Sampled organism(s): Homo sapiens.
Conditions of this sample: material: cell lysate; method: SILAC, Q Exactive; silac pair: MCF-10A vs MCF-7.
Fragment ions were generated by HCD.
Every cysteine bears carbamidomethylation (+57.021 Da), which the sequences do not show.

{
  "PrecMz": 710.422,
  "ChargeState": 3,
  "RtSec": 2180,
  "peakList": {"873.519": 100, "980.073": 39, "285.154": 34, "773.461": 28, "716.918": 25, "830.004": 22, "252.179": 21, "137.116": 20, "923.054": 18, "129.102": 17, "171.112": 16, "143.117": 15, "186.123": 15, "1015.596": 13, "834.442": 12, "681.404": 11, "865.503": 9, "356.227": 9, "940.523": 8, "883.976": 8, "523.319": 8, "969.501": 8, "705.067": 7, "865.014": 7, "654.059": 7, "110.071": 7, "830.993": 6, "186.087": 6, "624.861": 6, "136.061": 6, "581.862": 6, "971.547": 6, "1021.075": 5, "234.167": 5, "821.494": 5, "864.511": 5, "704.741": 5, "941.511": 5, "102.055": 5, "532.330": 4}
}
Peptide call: VANVSLLALYKGKKERPRS
ID confidence: high, 99%
Modifications: none
Chemical formula: C95H165N29O26
Intensity explained: 69%
Backbone bonds with an ion: 9 of 18
Protein match: Small ribosomal subunit protein uS12 (RPS23, P62266)
Location: 125-143
Precursor neutral mass: 2128.244 Da
Explained peaks: y_10 2+ (624.861) | y_11 2+ (681.404) | y_12 2+ (716.918) | y_13 2+ (773.461) | y_14 2+ (830.004) | y_15 2+ (873.519) | y_16 2+ (923.054) | y_17 2+ (980.073) | y_18 2+ (1015.596) | b_2 (171.112) | b_3 (285.154) | y_8-NH3 (940.523) | y_14-NH3 2+ (821.494) | y_15-NH3 2+ (865.014) | b_9-NH3 (864.511) | a_2 (143.117) | precursor-NH3 3+ (704.741) | int(AN) (186.087) | int(KG) (186.123) | immonium E (102.055)